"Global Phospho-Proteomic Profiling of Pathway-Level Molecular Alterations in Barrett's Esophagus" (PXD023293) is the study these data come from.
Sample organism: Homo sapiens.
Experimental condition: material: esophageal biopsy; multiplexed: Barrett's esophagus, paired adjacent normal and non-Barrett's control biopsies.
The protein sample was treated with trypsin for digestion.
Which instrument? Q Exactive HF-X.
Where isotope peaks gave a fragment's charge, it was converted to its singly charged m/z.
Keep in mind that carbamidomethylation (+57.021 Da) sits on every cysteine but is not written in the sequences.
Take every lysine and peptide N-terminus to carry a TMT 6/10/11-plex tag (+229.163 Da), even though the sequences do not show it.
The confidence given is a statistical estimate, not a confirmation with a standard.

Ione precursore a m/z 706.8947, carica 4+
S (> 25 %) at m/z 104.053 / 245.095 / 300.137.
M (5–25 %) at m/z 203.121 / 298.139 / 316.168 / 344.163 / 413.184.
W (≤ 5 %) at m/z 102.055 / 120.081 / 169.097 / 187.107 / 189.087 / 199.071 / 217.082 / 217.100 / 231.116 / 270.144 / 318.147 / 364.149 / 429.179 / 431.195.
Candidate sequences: {"LTALADLEDWEELEKFSK": "60%"}
Observed mass: 2823.550 Da
Fragment ions: {"102.055": "E immonium", "120.081": "F immonium"}